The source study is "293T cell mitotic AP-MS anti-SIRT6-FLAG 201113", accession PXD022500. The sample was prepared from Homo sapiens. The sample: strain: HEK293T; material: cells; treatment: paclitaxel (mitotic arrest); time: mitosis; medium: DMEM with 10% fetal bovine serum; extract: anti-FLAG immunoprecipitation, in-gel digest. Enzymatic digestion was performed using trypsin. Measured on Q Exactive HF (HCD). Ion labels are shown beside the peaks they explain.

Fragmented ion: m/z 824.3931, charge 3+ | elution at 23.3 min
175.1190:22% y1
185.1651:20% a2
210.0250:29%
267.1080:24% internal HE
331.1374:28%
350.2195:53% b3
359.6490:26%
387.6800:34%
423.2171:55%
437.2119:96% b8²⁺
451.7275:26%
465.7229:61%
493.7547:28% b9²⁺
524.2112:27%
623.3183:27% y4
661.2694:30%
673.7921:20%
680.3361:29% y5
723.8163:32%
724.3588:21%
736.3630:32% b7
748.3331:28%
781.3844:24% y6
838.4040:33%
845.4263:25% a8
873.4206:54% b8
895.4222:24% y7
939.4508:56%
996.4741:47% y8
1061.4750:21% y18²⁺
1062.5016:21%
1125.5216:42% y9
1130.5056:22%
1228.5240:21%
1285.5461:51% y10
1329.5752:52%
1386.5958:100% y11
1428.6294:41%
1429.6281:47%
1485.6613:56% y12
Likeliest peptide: VLHEAEGHIVTC[+57.0215]ETNTGE[+57.0215]VYR
Posterior probability: 0.60
Could also be: VLHEAEGHIVTC[+57.0215]E[+57.0215]TNTGEVYR (0.10)
Same sequence; the site is what is uncertain.
Precursor neutral mass: 2470.157 Da